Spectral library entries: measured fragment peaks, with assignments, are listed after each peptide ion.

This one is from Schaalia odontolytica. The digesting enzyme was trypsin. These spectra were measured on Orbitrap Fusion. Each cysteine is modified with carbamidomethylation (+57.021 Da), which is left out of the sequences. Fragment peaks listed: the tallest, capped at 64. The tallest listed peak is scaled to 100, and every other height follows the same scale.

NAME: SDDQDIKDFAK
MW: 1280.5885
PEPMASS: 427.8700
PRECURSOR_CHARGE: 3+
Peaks
120.081 | 11 <immonium F>
129.102 | 59 <y1-H2O>
131.081 | 11
132.102 | 37
133.061 | 21
147.113 | 39 <y1>
157.061 | 64
157.133 | 7
175.071 | 30 <a2>
185.056 | 12 <b2-H2O>
201.123 | 9 <y2-NH3>
203.066 | 33 <b2>
203.139 | 22
218.150 | 23 <y2>
226.081 | 8
227.066 | 13
231.061 | 10 <int. DD>
244.093 | 29 <int. DQ>
244.163 | 7
253.093 | 17
259.165 | 29
263.103 | 10 <int. DF>
340.123 | 9
341.218 | 20
342.092 | 13
359.119 | 34 <int. DDQ>
365.218 | 41 <y3>
385.257 | 9
391.196 | 8 <int. KDF>
423.161 | 29
441.173 | 15
453.209 | 7
462.235 | 21 <y4-H2O>
472.244 | 9
473.752 | 15 <y8-H2O²⁺>
474.147 | 24 <int. DDQD>
480.245 | 71 <y4>
512.246 | 14
522.230 | 59
540.243 | 57
540.772 | 11
565.262 | 6
583.270 | 17
590.330 | 10 <y5-H2O>
591.323 | 7
608.340 | 100 <y5>
611.241 | 16
613.369 | 7
619.309 | 7
635.313 | 9
653.324 | 33
690.346 | 9
697.316 | 7
712.373 | 15
715.322 | 13
721.425 | 72 <y6>
724.350 | 15
830.354 | 17
836.451 | 98 <y7>
947.488 | 91 <y8-NH3>
964.509 | 17 <y8>
1062.512 | 9 <y9-NH3>
1176.549 | 13 <y10-H2O>
1194.559 | 32 <y10>
Match confidence: confident

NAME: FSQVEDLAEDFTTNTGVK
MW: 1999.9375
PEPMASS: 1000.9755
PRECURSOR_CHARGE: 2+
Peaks
120.077 | 4
129.102 | 5 <y1-H2O>
200.140 | 2
209.104 | 2
216.097 | 3 <int. SQ>
283.140 | 4
301.150 | 5
303.202 | 2 <y3>
315.167 | 3 <int. SQV>
345.155 | 10 <b3-H2O>
363.166 | 11 <b3>
372.225 | 2
382.208 | 9
400.218 | 27
404.249 | 4 <y4>
434.240 | 4 <a4>
444.210 | 2 <int. SQVE>
455.168 | 2
462.234 | 6 <b4>
472.197 | 2
518.293 | 5 <y5>
541.222 | 2
559.229 | 2
591.276 | 3 <b5>
619.341 | 8 <y6>
672.326 | 2
688.294 | 2 <b6-H2O>
706.302 | 5 <b6>
720.393 | 8 <y7>
721.406 | 4
801.376 | 2 <b7-H2O>
819.383 | 4 <b7>
824.452 | 2
866.956 | 3
867.456 | 14 <y8>
868.448 | 4
890.432 | 2 <b8>
895.479 | 2
944.539 | 2
982.483 | 22 <y9>
1019.464 | 2 <b9>
1041.592 | 100
1093.512 | 6 <y10-H2O>
1111.525 | 38 <y10>
1140.663 | 8
1164.549 | 4 <y11-H2O>
1182.561 | 56 <y11>
1268.758 | 2
1295.646 | 15 <y12>
1297.641 | 2
1393.655 | 2 <y13-NH3>
1410.673 | 25 <y13>
1413.703 | 5
1440.805 | 49
1468.703 | 9
1521.710 | 3 <y14-H2O>
1522.692 | 2 <y14-NH3>
1526.784 | 4
1539.719 | 25 <y14>
1541.709 | 5
1638.781 | 5 <y15>
1640.778 | 2
1734.886 | 28
1748.824 | 5 <y16-H2O>
Match confidence: confident

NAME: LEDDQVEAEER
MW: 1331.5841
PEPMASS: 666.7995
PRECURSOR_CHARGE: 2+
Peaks
136.075 | 2
175.119 | 7 <y1>
197.128 | 2
201.123 | 1
215.139 | 22 <a2>
231.060 | 2 <int. DD>
243.134 | 17 <b2>
244.093 | 2 <int. DQ>
270.145 | 3
287.136 | 1 <y2-NH3>
288.156 | 4
304.161 | 9 <y2>
338.181 | 1
342.091 | 2
358.160 | 6 <b3>
359.028 | 2
359.119 | 5 <int. DDQ>
421.208 | 3
433.204 | 6 <y3>
458.188 | 2 <int. DDQV>
470.151 | 2
472.205 | 2 <int. DQVE>
473.190 | 4 <b4>
488.162 | 1 <int. EDDQ>
490.212 | 2
504.241 | 18 <y4>
583.233 | 2 <b5-H2O>
587.230 | 1
601.244 | 3 <b5>
615.268 | 5
615.272 | 1 <y5-H2O>
633.283 | 52 <y5>
639.308 | 2
648.308 | 1
649.299 | 3
672.314 | 1
682.309 | 1 <b6-H2O>
708.300 | 1
732.352 | 44 <y6>
802.366 | 2
802.375 | 1
842.411 | 2
843.383 | 9 <y7-NH3>
843.387 | 4
860.408 | 6
860.411 | 20 <y7>
871.472 | 1
946.455 | 1
958.443 | 1
959.466 | 1
975.431 | 5
975.438 | 28 <y8>
995.464 | 1
1031.437 | 2
1031.445 | 1
1072.443 | 4
1072.454 | 3 <y9-H2O>
1090.463 | 100 <y9>
1132.489 | 1
1201.497 | 9 <y10-H2O>
1219.504 | 20
1219.509 | 5 <y10>
1219.513 | 3
1229.488 | 2
Match confidence: confident

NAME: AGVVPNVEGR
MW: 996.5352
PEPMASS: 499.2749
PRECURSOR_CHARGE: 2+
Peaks
120.081 | 1
175.119 | 1 <y1>
183.113 | 3
207.113 | 4
212.103 | 1 <int. PN>
216.097 | 2
228.134 | 17 <b3>
232.140 | 2 <y2>
235.107 | 2
299.207 | 4 <a4>
327.202 | 1 <b4>
361.182 | 1 <y3>
399.271 | 1
446.273 | 1
460.251 | 2 <y4>
547.320 | 3
574.293 | 5 <y5>
603.321 | 1
613.341 | 4
634.352 | 4
635.344 | 1
654.322 | 4 <y6-NH3>
662.301 | 1
663.301 | 3
671.347 | 100 <y6>
674.357 | 1
696.369 | 2
761.367 | 2
762.370 | 5
770.416 | 12 <y7>
781.420 | 8
787.441 | 2
825.410 | 4
Match confidence: confident